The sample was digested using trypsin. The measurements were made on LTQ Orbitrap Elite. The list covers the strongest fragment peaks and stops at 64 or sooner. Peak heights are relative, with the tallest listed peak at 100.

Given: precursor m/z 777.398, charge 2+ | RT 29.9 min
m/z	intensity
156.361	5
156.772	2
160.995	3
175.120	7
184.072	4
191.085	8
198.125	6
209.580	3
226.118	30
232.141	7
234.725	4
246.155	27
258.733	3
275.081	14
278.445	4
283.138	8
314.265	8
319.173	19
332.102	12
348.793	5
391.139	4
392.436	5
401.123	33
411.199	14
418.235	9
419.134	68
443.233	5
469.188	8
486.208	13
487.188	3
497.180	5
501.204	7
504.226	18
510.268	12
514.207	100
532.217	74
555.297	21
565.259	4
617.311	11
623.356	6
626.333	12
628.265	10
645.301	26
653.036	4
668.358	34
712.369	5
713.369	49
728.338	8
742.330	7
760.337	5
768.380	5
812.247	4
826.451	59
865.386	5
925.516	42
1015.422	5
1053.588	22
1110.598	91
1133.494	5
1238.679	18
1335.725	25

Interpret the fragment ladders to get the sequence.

Precursor m/z = 777.398, charge = 2+, neutral mass = 1552.781 Da.

y ions in order from the C-terminus, measured from water plus a proton (19.018):
y1 175.120: +156.102 = R
y2 232.141: +57.021 = G
y3 319.173: +87.032 = S
y4 418.235: +99.062 = V
y5 555.297: +137.062 = H
y6 626.333: +71.036 = A
y7 713.369: +87.036 = S
y8 826.451: +113.082 = L/I
y9 925.516: +99.065 = V
y10 1053.588: +128.072 = Q
y11 1110.598: +57.010 = G
y13 1335.725: +225.127 = a mass that would fit P + Q
From: last y ion; to: whole peptide (MH+); difference: 218.06 = a mass that would fit A + M(+15.99), or M + S

b series read N-terminus first; origin at a proton (1.007):
b 501.204: +500.197 = residues left unassigned
b 728.338: +227.134 = a mass that would fit A + R, or L/I + N, or Q + V

From these steps alone: [gap 218.06][gap 225.127]GQVLSAHVSGR. Read L as L or I.

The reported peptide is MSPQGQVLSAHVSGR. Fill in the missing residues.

Gap 218.06 -> MS (218.073)
Gap 225.127 -> PQ (225.111)
The peptide's calculated mass is 1552.778 Da.

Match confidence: 99%
Peak assignments: 175.120 [y1], 191.085 [a2], 198.125 [internal PQ-28], 226.118 [internal PQ], 232.141 [y2], 283.138 [internal PQG], 319.173 [y3], 411.199 [internal PQGQ], 418.235 [y4], 501.204 [b5], 510.268 [internal PQGQV], 555.297 [y5], 626.333 [y6], 668.358 [y13^2], 713.369 [y7], 728.338 [b7], 768.380 [p-18^2], 826.451 [y8], 925.516 [y9], 1053.588 [y10], 1110.598 [y11], 1238.679 [y12], 1335.725 [y13]